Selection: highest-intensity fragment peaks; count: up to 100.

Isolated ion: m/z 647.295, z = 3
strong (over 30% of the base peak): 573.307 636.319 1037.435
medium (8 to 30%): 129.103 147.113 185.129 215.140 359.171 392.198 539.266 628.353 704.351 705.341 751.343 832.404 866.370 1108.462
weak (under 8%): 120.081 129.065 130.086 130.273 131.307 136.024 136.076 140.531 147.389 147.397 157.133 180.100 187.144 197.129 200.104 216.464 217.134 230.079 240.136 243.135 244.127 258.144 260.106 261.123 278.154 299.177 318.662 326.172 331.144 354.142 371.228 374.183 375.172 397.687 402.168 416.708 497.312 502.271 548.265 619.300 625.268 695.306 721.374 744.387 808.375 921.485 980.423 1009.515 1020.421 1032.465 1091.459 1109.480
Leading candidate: KELMAMQAGNDDPFNMK (prob. 0.99)
Modified residues: none
Formula: C81H130N22O27S3
Theoretical neutral mass: 1938.8638 Da
Bond coverage: 15 of 16
Order not fixed by the main ion series: K1-E2
Peaks accounted for: 147.113 = y1 +K | 278.154 = y2 +M | 392.198 = y3 +N | 539.266 = y4 +F | 636.319 = y5 +P | 318.662 = y5(2+) | 751.343 = y6 +D | 866.370 = y7 +D | 980.423 = y8 +N | 1037.435 = y9 +G | 1108.462 = y10 +A | 258.144 = b2 +KE | 371.228 = b3 +L | 502.271 = b4 +M | 573.307 = b5 +A | 704.351 = b6 +M | 832.404 = b7 +Q | 416.708 = b7(2+) | 129.103 = y1-H2O | 130.086 = y1-NH3 | 261.123 = y2-NH3 | 374.183 = y3-H2O | 375.172 = y3-NH3 | 619.300 = y5-NH3 | 1020.421 = y9-NH3 | 1091.459 = y10-NH3 | 240.136 = b2-H2O | 129.065 = int(AG) | 200.104 = int(QA) | 215.140 = int(EL-CO) | 230.079 = int(ND) | 243.135 = int(EL) | 260.106 = int(MQ) | 331.144 = int(AMQ) | 359.171 = int(PFN) | 120.081 = immonium F

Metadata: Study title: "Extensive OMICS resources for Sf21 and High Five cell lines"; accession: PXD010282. Species in the dataset: Spodoptera frugiperda and Trichoplusia ni. Proteogenomic resource study building genome assemblies and gene predictions for the insect cell lines Sf21 (Spodoptera frugiperda) and High Five (Trichoplusia ni). Deep proteomes of each cell line were acquired to validate predicted genes; there is no experimental treatment. Sample conditions: strain: High Five; material: cells; extract: tryptic peptides, high pH reversed-phase prefractionated; method: MaxQuant Andromeda peak list, HCD FTMS. Digestion enzyme: trypsin. The software merged each recognised isotope cluster into one peak at charge 1.